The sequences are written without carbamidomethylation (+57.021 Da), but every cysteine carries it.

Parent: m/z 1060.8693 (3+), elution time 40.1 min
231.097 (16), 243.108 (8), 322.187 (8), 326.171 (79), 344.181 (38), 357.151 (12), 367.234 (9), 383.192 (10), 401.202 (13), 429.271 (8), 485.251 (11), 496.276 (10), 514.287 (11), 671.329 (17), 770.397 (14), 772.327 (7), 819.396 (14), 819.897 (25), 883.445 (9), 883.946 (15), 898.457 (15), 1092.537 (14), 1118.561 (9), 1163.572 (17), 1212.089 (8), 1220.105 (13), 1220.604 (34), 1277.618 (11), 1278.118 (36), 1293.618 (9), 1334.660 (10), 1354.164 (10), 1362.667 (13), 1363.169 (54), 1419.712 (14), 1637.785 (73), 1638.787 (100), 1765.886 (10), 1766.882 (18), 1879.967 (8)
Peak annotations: {"322.19": "y2 +FR", "485.25": "y3 +Y", "671.33": "y4 +W", "770.40": "y5 +V", "898.46": "y6 +Q", "1092.54": "y8 +GH", "1163.57": "y9 +A", "1637.79": "y13", "819.40": "y13^2+", "1765.89": "y14 +K", "883.45": "y14^2+", "1220.11": "y20^2+", "1277.62": "y21^2+ +D", "1362.67": "y23^2+ +GI", "344.18": "b3 +LTE", "514.29": "b5 +IG", "1354.16": "y23-17^2+", "326.17": "b3-18", "496.28": "b5-18", "231.10": "internal TE", "243.11": "internal NQ", "357.15": "internal NNQ", "401.20": "internal TEIG", "819.90": "y13^2+ isotope", "883.95": "y14^2+ isotope", "1220.60": "y20^2+ isotope", "1638.79": "y13 isotope", "1766.88": "y14 isotope"}
Peptide: LTEIGIDGFNNQLKPTFEAGHQVWYFR, probability 99%
Mass error: +1.0 ppm; Intensity explained: 77%; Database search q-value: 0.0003; Neutral mass: 3179.586 Da; Order not shown by the fragments: L1-E3, G8-L13, P15-E18, G20-H21, F26-R27

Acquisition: The sample was digested using trypsin. Acquisition: HCD on Q Exactive.